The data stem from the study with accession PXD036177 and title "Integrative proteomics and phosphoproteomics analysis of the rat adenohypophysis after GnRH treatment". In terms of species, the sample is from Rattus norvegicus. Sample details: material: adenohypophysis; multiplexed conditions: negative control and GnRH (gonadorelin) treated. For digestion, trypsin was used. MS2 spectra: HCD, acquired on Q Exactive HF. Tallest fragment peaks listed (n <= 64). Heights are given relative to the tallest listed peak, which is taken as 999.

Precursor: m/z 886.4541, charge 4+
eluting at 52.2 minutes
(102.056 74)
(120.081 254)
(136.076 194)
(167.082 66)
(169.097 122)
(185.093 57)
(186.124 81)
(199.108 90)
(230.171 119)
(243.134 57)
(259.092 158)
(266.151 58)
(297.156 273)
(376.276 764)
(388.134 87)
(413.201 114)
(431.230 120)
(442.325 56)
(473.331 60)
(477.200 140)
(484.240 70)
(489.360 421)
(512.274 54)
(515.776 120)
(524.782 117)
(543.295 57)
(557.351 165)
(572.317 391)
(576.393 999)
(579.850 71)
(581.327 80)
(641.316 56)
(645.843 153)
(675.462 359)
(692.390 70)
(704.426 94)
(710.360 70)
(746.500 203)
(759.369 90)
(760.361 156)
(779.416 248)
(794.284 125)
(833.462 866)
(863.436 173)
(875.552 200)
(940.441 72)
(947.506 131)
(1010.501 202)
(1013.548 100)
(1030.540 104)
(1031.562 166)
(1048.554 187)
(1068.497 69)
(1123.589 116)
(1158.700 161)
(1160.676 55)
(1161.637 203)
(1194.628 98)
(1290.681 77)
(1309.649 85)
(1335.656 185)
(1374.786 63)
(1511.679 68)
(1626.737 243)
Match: [TMT6plex]-LVDFEPTYDSDDPAQFVTDPSVEAVSIK[TMT6plex] - 99%
Modifications: a TMT 6/10/11-plex tag on the N-terminus and a TMT 6/10/11-plex tag on K28
Molecular formula: C154[13C]8H246N32[15N]2O54
Error: +3.2 ppm
Intensity explained: 63%
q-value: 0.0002
Taxon: Rattus norvegicus
Measured neutral mass: 3541.787 Da
Assigned peaks:
576.393  y3
833.462  b5
376.276  y1
489.360  y2
675.462  y4
297.156  int. PAQ
120.081  imm. F
1626.737  b12
746.500  y5
875.552  y6
136.076  imm. Y
1031.562  b7
557.351  b3
1158.700  y9
477.200  int. PTYD
169.097  int. PA
230.171  tag ion
413.201  int. VTDP
1013.548  b7-H2O
1194.628  b8
704.426  b4
199.108  int. PT
1309.649  b9
102.056  imm. E
579.850  y9²⁺
484.240  int. PSVEA
167.082  int. PS-H2O
1374.786  y11
185.093  int. PS
543.295  int. PAQFV
442.325  b2